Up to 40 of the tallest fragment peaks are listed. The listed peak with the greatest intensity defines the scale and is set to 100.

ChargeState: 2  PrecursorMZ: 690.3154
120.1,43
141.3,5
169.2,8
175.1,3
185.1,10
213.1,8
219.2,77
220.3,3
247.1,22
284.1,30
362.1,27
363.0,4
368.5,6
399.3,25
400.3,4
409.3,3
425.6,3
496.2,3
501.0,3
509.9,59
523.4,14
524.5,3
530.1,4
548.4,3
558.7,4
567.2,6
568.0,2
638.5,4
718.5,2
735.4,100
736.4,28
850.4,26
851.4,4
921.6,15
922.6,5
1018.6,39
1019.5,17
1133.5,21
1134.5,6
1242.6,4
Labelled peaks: 175.1: y1 +R | 409.3: y3 +FS | 523.4: y4 +N | 638.5: y5 +D | 735.4: y6 +P | 368.5: y6++ | 850.4: y7 +D | 921.6: y8 +A | 1018.6: y9 +P | 509.9: y9++ | 1133.5: y10 +D | 567.2: y10++ | 247.1: b2 +FV | 362.1: b3 +D | 530.1: b5 +PA | 718.5: y6-NH3 | 501.0: y9-H2O++ | 219.2: a2 | 363.0: b3 13C | 524.5: y4 13C | 736.4: y6 13C | 851.4: y7 13C | 922.6: y8 13C | 1019.5: y9 13C | 1134.5: y10 13C
Match: FVDPADPDNFSR [confident, 99%]
Mods: none | Formula: C61H86N16O21 | Cleavages seen: 9 of 11

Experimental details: The sample was taken from Methylorubrum extorquens PA1. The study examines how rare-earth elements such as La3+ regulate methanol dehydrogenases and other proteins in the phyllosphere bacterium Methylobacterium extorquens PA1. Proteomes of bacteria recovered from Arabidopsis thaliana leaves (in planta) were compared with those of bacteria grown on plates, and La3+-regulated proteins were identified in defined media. The sample: strain: PA1; material: bacterial cells; setting: in planta (Arabidopsis thaliana phyllosphere). Protein digestion was performed with trypsin. Recorded with HCD fragmentation (instrument: Orbitrap Fusion). Low-resolution MS/MS; allow 0.5 m/z on fragment masses.